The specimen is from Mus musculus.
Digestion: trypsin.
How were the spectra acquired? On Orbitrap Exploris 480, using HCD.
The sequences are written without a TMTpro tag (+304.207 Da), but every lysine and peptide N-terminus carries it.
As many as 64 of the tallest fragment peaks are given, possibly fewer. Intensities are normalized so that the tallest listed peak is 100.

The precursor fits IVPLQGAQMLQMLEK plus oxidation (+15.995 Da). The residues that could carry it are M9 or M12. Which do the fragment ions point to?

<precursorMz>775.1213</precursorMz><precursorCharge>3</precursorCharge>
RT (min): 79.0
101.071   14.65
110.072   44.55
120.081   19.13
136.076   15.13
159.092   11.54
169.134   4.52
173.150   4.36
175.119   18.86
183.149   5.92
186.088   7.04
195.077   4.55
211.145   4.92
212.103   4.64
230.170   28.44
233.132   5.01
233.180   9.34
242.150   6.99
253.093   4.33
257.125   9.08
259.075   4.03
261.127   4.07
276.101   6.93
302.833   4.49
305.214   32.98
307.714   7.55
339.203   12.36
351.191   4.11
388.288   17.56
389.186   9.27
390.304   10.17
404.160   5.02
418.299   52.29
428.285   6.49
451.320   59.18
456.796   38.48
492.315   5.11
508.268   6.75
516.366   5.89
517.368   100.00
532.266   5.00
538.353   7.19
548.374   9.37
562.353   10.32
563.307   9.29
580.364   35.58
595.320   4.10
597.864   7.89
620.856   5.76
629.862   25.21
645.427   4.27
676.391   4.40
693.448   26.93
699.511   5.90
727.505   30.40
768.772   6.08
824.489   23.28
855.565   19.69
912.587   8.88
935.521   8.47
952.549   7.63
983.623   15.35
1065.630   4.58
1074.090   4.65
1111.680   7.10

y4 at 824.489, y5 at 952.549 and y6 at 1065.630 can be explained by M9 but not by M12. The modification is assigned to M9: IVPLQGAQM[+15.9949]LQMLEK.

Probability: 99%
Peak assignments: 517.368 is b2 | 451.320 is y1 | 418.299 is b1 | 580.364 is y2 | 305.214 is intact tag | 727.505 is b4 | 693.448 is y3 | 824.489 is y4 | 855.565 is b5 | 983.623 is b7 | 101.071 is imm(Q) | 339.203 is internal PLQ | 562.353 is y2-H2O | 390.304 is a1 | 389.186 is internal QM[+15.9949]L | 257.125 is internal QGA | 912.587 is b6 | 935.521 is y5-NH3 | 952.549 is y5 | 1111.680 is b8 | 186.088 is internal QG | 242.150 is internal LQ | 276.101 is internal QM[+15.9949] | 183.149 is internal PL-CO | 699.511 is a4 | 404.160 is internal GAQM[+15.9949] | 233.132 is internal M[+15.9949]L-CO | 211.145 is internal PL | 1065.630 is y6 | 595.320 is internal PLQGAQ | 261.127 is internal M[+15.9949]L